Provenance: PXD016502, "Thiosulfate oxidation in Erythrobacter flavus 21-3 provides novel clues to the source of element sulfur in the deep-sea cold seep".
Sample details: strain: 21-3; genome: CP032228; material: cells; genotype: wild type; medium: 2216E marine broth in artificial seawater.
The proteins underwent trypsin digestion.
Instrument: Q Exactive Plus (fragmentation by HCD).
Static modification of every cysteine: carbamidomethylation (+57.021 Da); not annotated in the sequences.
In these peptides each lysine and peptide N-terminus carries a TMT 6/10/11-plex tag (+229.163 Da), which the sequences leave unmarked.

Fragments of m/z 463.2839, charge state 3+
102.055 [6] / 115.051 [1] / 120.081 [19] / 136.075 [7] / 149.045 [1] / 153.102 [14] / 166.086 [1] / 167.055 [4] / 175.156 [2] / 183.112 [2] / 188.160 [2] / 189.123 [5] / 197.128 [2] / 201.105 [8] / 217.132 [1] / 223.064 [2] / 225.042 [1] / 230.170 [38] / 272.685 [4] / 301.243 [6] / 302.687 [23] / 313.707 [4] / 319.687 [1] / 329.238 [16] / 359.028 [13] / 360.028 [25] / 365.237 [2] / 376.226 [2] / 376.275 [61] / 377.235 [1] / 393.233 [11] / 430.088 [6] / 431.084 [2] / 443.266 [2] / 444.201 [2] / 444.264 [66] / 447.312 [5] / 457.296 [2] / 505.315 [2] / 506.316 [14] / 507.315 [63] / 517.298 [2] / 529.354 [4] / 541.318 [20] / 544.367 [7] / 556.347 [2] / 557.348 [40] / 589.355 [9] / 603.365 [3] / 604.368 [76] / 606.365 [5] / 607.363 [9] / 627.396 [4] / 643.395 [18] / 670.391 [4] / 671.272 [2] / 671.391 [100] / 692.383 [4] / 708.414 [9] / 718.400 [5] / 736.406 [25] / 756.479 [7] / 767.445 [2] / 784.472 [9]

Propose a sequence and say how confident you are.
VDLNLPMK
Match confidence: confident, 99%

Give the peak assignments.
intact tag = 230.170, a1 = 301.243, y3 2+ = 302.687, b1 = 329.238, y1 = 376.275, b2 = 444.264, y2 = 507.315, a3 = 529.354, b3 = 557.348, y3 = 604.368, a4 = 643.395, b4 = 671.391, a5 = 756.479, b5-NH3 = 767.445, b5 = 784.472

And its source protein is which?
Phosphoglycerate kinase (pgk, A0A3T1CIA2), residues 22 to 29.